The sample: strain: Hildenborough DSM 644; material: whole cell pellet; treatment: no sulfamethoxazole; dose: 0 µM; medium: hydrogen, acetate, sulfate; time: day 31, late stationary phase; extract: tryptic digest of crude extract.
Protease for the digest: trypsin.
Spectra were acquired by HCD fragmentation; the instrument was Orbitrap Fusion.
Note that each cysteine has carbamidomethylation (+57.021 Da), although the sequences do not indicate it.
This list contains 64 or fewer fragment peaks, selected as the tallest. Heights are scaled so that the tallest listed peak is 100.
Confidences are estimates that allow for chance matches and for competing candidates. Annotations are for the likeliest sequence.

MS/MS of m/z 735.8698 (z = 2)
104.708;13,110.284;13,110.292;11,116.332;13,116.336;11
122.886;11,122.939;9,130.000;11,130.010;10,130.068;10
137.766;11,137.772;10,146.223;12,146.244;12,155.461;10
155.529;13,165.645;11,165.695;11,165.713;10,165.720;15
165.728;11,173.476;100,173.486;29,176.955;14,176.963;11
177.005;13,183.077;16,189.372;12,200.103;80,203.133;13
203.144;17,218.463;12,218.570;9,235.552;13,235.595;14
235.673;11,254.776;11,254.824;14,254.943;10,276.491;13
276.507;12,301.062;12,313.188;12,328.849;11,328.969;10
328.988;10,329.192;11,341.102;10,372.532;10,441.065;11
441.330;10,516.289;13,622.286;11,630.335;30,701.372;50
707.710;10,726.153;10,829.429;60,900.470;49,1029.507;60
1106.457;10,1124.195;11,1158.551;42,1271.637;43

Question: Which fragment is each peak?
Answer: 516.29 [y5], 630.34 [y6], 701.37 [y7], 829.43 [y8], 900.47 [y9], 1029.51 [y10], 1158.55 [y11], 1271.64 [y12], 200.10 [b2], 313.19 [b3], 183.08 [b2-NH3]

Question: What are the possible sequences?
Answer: AQLEEAQANAQAAR (prob. 99%)

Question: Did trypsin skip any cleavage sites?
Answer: No, none.

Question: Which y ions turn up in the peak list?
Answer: y5, y6, y7, y8, y9, y10, y11 and y12.

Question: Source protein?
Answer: YbhG-like alpha-helical hairpin domain-containing protein (DVUA0021, Q72WR8), residues 99 to 112.